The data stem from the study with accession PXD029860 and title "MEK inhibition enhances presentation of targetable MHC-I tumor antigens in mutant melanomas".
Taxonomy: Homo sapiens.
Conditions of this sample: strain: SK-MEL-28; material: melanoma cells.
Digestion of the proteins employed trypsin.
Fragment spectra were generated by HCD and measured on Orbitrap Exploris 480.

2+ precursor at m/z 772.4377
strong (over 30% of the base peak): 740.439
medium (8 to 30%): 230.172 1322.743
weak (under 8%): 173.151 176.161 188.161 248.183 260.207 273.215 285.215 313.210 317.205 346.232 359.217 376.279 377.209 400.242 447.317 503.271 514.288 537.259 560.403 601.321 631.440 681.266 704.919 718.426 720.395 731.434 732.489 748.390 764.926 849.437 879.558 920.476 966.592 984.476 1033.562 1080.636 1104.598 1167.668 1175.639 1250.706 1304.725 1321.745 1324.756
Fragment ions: 376.279 = y(1) +K[+229.1629], 447.317 = y(2) +A, 560.403 = y(3) +I, 631.440 = y(4) +A, 732.489 = y(5) +T, 879.558 = y(6) +F, 966.592 = y(7) +S, 1080.636 = y(8) +N, 1167.668 = y(9) +S, 377.209 = b(1) +[+229.1629]-M[+15.9949], 984.476 = b(7), 400.242 = b(2)-CH4SO, 514.288 = b(3)-CH4SO, 601.321 = b(4)-CH4SO, 748.390 = b(5)-CH4SO, 849.437 = b(6)-CH4SO, 920.476 = b(7)-CH4SO, 1033.562 = b(8)-CH4SO, 1104.598 = b(9)-CH4SO, 740.439 = p-CH4SO²⁺, 230.172 = whole tag
Sequences that fit:
* [+229.1629]-M[+15.9949]SNSFTAIAK[+229.1629]	99%
Modifications: a TMT 6/10/11-plex tag on the N-terminus, oxidation on M1 and a TMT 6/10/11-plex tag on K10
Molecular formula: C62[13C]8H116N14[15N]2O20S
Calculated mass: 1542.8482 Da
Mass error: +8.2 ppm
Explained intensity: 73%
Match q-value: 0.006
Protein match: Ventricular zone-expressed PH domain-containing protein homolog 1 (VEPH1, Q14D04)
Position in protein: 352-361
Taxon: Homo sapiens